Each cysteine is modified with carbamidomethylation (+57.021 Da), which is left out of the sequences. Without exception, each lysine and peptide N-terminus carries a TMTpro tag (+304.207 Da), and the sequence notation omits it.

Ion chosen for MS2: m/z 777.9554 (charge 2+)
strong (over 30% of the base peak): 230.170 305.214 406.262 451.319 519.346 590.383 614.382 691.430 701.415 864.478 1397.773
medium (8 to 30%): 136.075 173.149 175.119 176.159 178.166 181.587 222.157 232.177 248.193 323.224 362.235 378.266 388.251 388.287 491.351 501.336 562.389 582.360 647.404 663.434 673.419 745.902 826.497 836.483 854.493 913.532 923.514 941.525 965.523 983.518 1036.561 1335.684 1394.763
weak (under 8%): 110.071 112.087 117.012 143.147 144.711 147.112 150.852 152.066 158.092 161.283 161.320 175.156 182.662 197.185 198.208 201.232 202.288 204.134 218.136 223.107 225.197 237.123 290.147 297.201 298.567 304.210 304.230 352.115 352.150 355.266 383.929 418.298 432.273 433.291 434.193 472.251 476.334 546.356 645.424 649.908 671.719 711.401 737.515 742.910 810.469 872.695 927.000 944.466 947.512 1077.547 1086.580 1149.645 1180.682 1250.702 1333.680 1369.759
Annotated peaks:
- Imm-Y, 136.075
- intact tag, 305.214
- internal TYS, 352.150
- a1+, 378.266
- b1+, 406.262
- y1+, 451.319
- a2+, 491.351
- b2-H2O+, 501.336
- b2+, 519.346
- a3+, 562.389
- b3+, 590.383
- y2+, 614.382
- a4+, 663.434
- b4-H2O+, 673.419
- b4+, 691.430
- y3+, 701.415
- a5+, 826.497
- b5-H2O+, 836.483
- b5+, 854.493
- y4+, 864.478
- a6+, 913.532
- b6-H2O+, 923.514
- b6+, 941.525
- y5-H2O+, 947.512
- y5+, 965.523
- y6+, 1036.561
- b7-H2O+, 1086.580
- y7+, 1149.645
Top candidate: TLATYSYK
Est. probability: 0.99
Not ruled out: none
Mods: only the fixed ones
Chemical formula: C60[13C]14H117N11[15N]4O20
Intensity explained: 55%
Backbone bonds with an ion: 7 of 7
Protein: Cell division cycle protein 16 homolog (Cdc16, Q8R349)
Protein positions: 147-154
Species: Mus musculus
Precursor neutral mass: 1553.896 Da
Residues whose order the peaks leave open: none

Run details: The sample originates from Mus musculus. Sample details: material: chondrocytes; extract: total protein (unenriched); fraction: 04. The digestion used trypsin. Instrument used: Orbitrap Fusion Lumos.